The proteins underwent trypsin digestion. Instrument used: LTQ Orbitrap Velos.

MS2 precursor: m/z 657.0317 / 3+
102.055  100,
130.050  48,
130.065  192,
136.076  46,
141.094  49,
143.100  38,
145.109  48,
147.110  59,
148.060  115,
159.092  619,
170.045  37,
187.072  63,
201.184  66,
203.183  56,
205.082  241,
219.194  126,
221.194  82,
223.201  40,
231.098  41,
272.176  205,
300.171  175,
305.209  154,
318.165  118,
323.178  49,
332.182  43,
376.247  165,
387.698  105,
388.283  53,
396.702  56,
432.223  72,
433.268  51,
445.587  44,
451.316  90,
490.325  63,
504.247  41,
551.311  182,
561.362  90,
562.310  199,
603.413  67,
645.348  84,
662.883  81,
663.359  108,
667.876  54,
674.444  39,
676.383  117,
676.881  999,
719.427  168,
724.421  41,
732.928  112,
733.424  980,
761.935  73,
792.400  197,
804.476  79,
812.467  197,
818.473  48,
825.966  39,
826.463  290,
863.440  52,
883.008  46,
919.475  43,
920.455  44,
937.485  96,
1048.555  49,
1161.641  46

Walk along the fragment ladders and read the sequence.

The neutral mass is 1968.073 Da for the 3+ precursor at m/z 657.0317.

From the C-terminus, the y series, with water plus one proton (19.018) as its origin:
y1 148.060: +129.042 = E
y2 205.082: +57.022 = G
y3 318.165: +113.083 = L/I
y4 504.247: +186.082 = W
MH+ minus the last y ion: 1464.83 = an unassigned stretch

From the N-terminus, the b series, with one proton (1.007) as its origin:
b1 376.247: +375.240 = A with the terminal +304.21
b2 433.268: +57.021 = G
b3 562.310: +129.042 = E
b4 663.359: +101.049 = T
b5 792.400: +129.041 = E
b6 863.440: +71.040 = A
b7 920.455: +57.015 = G

Across the two ladders, b 920.455 to the complement of y 504.247: 545.39 = a gap that fits K(+304.21) + L/I (order open)

These steps get as far as [iTRAQ8plex]-AGETEAG<545.39>WLGE, leaving the gaps open. Mass does not tell L from I, so L stands for either.

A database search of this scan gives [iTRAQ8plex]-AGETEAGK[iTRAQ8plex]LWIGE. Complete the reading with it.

- K[iTRAQ8plex]L: calculated 545.384, observed 545.39
Whole peptide: calculated 1968.078 Da, measured 1968.073.

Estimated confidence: very strong, 99%
Fragment assignments: 102.055 = immonium E; 130.050 = y1-H2O; 148.060 = y1; 159.092 = immonium W; 187.072 = y2-H2O; 205.082 = y2; 231.098 = int(ET); 272.176 = int(LW-CO); 300.171 = int(LW); 305.209 = whole tag; 318.165 = y3; 376.247 = b1; 433.268 = b2; 490.325 = int(GK[iTRAQ8plex]); 504.247 = y4; 561.362 = int(AGK[iTRAQ8plex]); 562.310 = b3; 603.413 = int(GK[iTRAQ8plex]L); 645.348 = b4-H2O; 663.359 = b4; 667.876 = b8-H2O++; 674.444 = int(AGK[iTRAQ8plex]L); 676.881 = b8++; 724.421 = b9-H2O++; 733.424 = b9++; 792.400 = b5; 826.463 = b10++; 863.440 = b6; 883.008 = b11++; 920.455 = b7